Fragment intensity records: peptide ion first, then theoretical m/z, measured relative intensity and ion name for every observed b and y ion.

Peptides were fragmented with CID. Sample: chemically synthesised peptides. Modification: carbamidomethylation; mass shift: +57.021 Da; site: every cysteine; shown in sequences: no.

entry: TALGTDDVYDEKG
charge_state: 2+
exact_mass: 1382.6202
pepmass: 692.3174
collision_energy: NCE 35
mz_array: [204.134, 286.176, 333.177, 343.198, 413.185, 444.245, 448.204, 470.698, 521.222, 559.272, 606.275, 611.267, 641.794, 654.801, 674.299, 710.336, 773.368, 825.362, 936.431, 940.389, 1041.437, 1051.458, 1098.459, 1180.500, 1211.543]
intensity_array: [0.02, 0.08, 0.17, 0.05, 0.02, 0.06, 0.28, 0.04, 0.04, 0.10, 1.00, 0.43, 0.10, 0.45, 0.46, 0.12, 0.17, 0.18, 0.18, 0.31, 0.24, 0.20, 0.78, 0.20, 0.40]
annotation: ["y2", "b3", "y3", "b4", "y7^2+", "b5", "y4", "y8^2+", "y9^2+", "b6", "y11^2+", "y5", "y12^2+", "b12^2+", "b7", "y6", "b8", "y7", "b9", "y8", "y9", "b10", "y10", "b11", "y11"]

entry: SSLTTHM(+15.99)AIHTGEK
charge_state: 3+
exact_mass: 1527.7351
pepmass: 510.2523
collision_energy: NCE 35
mz_array: [147.113, 175.071, 286.145, 288.155, 333.177, 342.687, 389.203, 423.195, 434.225, 451.724, 479.737, 490.251, 520.253, 548.266, 571.283, 598.790, 621.301, 627.310, 677.843, 684.367, 691.822, 721.359, 755.405, 845.382, 902.440, 958.466]
intensity_array: [0.02, 0.06, 0.02, 0.02, 0.01, 0.01, 0.04, 0.02, 0.05, 0.02, 0.05, 0.05, 0.06, 0.04, 0.32, 0.01, 0.53, 0.02, 1.00, 0.04, 0.20, 0.12, 0.02, 0.02, 0.01, 0.01]
annotation: ["y1", "b2", "y5^2+", "b3", "y3", "y6^2+", "b4", "b8^2+", "y4", "y8^2+", "b9^2+", "b5", "y9^2+", "b10^2+", "y5", "b11^2+", "y11^2+", "b6", "y12^2+", "y6", "b13^2+", "y13^2+", "y7", "b8", "y8", "b9"]

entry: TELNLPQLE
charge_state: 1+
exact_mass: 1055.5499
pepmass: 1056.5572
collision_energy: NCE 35
mz_array: [486.256, 571.309, 599.340, 713.383, 796.420, 826.467, 909.504]
intensity_array: [1.00, 0.06, 0.10, 0.04, 0.07, 0.08, 0.40]
annotation: ["y4", "b5", "y5", "y6", "b7", "y7", "b8"]

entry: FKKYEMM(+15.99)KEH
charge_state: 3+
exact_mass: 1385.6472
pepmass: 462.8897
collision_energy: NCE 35
mz_array: [156.077, 276.171, 346.149, 348.689, 404.266, 410.670, 413.214, 414.210, 487.727, 492.202, 551.775, 556.249, 560.250, 616.296, 620.297, 691.290, 696.372]
intensity_array: [0.11, 0.15, 0.19, 0.07, 0.07, 0.04, 0.15, 0.19, 0.07, 0.19, 0.15, 1.00, 0.11, 0.30, 0.26, 0.07, 0.11]
annotation: ["y1", "b2", "y5^2+", "b5^2+", "b3", "y6^2+", "y3", "b6^2+", "b7^2+", "y7^2+", "b8^2+", "y8^2+", "y4", "b9^2+", "y9^2+", "y5", "b5"]

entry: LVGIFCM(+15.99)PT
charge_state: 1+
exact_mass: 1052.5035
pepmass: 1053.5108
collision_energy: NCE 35
mz_array: [364.154, 524.184, 530.334, 671.253, 690.364, 784.337, 837.400, 841.358, 934.453, 940.427]
intensity_array: [0.06, 0.17, 0.05, 0.20, 0.16, 0.05, 1.00, 0.29, 0.12, 0.02]
annotation: ["y3", "y4", "b5", "y5", "b6", "y6", "b7", "y7", "b8", "y8"]

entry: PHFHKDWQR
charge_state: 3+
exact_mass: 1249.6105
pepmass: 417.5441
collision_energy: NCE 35
mz_array: [175.119, 235.119, 260.127, 302.646, 303.178, 324.174, 366.693, 381.688, 382.187, 435.222, 474.727, 489.257, 508.757, 519.246, 538.757, 577.286, 604.284, 647.341, 732.379, 869.438]
intensity_array: [0.11, 0.53, 0.03, 0.05, 0.07, 0.34, 0.32, 0.19, 0.14, 0.25, 0.07, 0.45, 1.00, 0.12, 0.04, 0.57, 0.43, 0.03, 0.17, 0.05]
annotation: ["y1", "b2", "b4^2+", "y4^2+", "y2", "b5^2+", "y5^2+", "b6^2+", "b3", "y6^2+", "b7^2+", "y3", "y7^2+", "b4", "b8^2+", "y8^2+", "y4", "b5", "y5", "y6"]

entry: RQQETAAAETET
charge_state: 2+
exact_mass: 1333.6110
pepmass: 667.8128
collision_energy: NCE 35
mz_array: [249.108, 350.156, 413.226, 479.198, 493.239, 542.268, 543.762, 550.235, 608.284, 621.273, 643.316, 692.310, 714.353, 785.390, 793.357, 856.427, 985.470, 1050.459, 1086.517]
intensity_array: [0.04, 0.15, 0.03, 0.13, 0.13, 0.07, 0.20, 0.19, 1.00, 0.15, 0.07, 0.07, 0.17, 0.28, 0.04, 0.33, 0.56, 0.03, 0.13]
annotation: ["y2", "y3", "b3", "y4", "b9^2+", "b4", "b10^2+", "y5", "b11^2+", "y6", "b5", "y7", "b6", "b7", "y8", "b8", "b9", "y10", "b10"]